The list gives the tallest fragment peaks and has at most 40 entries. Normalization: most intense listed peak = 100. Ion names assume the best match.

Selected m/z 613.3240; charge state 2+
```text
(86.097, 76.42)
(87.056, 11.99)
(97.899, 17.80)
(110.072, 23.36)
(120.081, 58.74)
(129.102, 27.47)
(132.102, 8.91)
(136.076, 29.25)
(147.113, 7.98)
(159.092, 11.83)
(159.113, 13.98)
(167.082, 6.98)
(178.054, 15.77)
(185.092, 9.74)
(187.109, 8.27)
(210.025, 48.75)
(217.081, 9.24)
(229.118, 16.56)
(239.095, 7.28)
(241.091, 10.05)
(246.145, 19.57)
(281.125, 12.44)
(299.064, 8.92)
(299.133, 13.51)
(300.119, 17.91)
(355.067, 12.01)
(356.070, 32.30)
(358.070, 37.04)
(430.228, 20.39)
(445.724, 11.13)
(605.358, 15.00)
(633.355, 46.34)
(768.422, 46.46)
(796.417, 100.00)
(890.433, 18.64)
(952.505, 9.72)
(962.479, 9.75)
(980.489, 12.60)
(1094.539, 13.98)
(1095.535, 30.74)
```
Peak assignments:
imm. L/I 86.097
imm. N 87.056
imm. F 120.081
y1 132.102
imm. Y 136.076
PS-H2O internal 167.082
PS internal 185.092
y2-NH3 229.118
y2 246.145
PSN-H2O internal 281.125
PSN internal 299.133
y4 430.228
a5 605.358
b5 633.355
a6 768.422
b6 796.417
a8 952.505
b8-H2O 962.479
b8 980.489
b9 1094.539
Sequence: VRVFMYPSNI (0.90)
Mods: none
Chemical formula: C57H88N14O14S
Error: +0.8 ppm
Matched intensity: 59%
Backbone bonds with an ion: 4 of 9

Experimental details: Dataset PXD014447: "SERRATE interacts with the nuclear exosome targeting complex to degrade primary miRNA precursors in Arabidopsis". Source species: Arabidopsis thaliana. Protein digestion was performed with trypsin. The peptides were measured on Q Exactive.